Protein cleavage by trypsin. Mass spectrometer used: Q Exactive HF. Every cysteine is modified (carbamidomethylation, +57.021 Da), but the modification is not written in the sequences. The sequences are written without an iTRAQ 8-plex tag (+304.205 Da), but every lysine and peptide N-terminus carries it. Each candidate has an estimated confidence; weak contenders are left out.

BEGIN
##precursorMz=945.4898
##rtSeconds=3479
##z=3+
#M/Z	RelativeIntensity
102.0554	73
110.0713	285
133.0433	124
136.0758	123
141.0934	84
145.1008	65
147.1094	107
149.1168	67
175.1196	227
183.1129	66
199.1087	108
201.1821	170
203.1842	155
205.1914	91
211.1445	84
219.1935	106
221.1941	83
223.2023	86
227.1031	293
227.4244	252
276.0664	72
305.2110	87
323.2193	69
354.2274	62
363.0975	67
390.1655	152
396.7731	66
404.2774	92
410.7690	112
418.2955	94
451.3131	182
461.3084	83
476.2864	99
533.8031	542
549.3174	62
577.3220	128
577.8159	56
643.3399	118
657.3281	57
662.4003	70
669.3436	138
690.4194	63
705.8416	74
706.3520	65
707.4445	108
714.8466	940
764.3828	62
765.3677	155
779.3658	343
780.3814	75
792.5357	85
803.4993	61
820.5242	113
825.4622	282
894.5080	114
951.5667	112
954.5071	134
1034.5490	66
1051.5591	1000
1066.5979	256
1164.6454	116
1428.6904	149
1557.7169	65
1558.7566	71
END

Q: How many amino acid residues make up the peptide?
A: It has 20 residues.

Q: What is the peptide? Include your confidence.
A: {"RVFIMDSCDELIPEYLNFIR": 0.99}

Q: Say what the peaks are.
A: y1 = 175.1196, y4 = 549.3174, y5 = 662.4003, y6 = 825.4622, y7 = 954.5071, y8 = 1051.5591, y9 = 1164.6454, b1 = 461.3084, b3 = 707.4445, b3²⁺ = 354.2274, b4 = 820.5242, b4²⁺ = 410.7690, b5 = 951.5667, b5²⁺ = 476.2864, b6 = 1066.5979, b6²⁺ = 533.8031, b7²⁺ = 577.3220, b8²⁺ = 657.3281, b9 = 1428.6904, b9²⁺ = 714.8466, b10 = 1557.7169, b10²⁺ = 779.3658, y8-NH3 = 1034.5490, b3-NH3 = 690.4194, b4-NH3 = 803.4993, b9-H2O²⁺ = 705.8416, a4 = 792.5357, internal-PE-CO = 199.1087, internal-IP = 211.1445, internal-PE = 227.1031, internal-CD = 276.0664, internal-DSC = 363.0975, internal-PEY = 390.1655, Imm-E = 102.0554, Imm-C(cam) = 133.0433, Imm-Y = 136.0758, tag ion = 305.2110

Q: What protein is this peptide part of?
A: Histidine kinase/HSP90-like ATPase domain-containing protein (A0A8C2RN37), residues 399 to 418; the same sequence is also encoded elsewhere (other genes: 1).